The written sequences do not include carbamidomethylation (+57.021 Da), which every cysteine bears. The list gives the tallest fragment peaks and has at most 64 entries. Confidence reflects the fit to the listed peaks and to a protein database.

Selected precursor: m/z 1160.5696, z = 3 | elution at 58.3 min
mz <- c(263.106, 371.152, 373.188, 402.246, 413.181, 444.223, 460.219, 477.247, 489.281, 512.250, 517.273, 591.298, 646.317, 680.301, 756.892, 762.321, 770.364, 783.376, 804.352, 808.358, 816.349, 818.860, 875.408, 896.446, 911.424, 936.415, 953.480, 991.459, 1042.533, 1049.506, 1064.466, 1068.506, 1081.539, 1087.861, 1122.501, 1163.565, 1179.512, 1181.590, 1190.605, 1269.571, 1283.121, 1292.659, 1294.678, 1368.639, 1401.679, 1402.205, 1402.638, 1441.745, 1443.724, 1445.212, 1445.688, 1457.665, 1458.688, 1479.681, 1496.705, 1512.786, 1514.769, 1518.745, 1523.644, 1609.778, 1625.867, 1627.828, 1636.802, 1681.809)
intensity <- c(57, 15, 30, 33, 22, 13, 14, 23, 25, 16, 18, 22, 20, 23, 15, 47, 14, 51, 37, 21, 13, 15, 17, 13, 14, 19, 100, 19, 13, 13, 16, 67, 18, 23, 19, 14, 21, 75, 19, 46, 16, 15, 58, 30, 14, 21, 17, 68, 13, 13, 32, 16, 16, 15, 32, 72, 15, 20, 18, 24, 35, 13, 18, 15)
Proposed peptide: FAPQFSGYQQQDSQELLAFLLDGLHEDLNR 99%
Theoretical neutral mass: 3478.6793 Da | Share of listed intensity explained: 50% | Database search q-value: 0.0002
Peak identities: y3 (402.246), y4 (517.273), y5 (646.317), y6 (783.376), y7 (896.446), y8 (953.480), y8 2+ (477.247), y9 (1068.506), y10 (1181.590), y11 (1294.678), y12 (1441.745), y13 (1512.786), y13 2+ (756.892), y14 (1625.867), y24 2+ (1401.679), y25 2+ (1445.212), y26 2+ (1518.745), y28 3+ (1087.861), b4 (444.223), b5 (591.298), y22-NH3 2+ (1283.121), int. PQF (373.188), int. PQFS (460.219), int. PQFSGY (680.301)

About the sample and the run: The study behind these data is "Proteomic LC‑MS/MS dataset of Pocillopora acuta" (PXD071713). The sample derives from Pocillopora acuta. Digestion: trypsin. Acquisition: HCD on Q Exactive HF.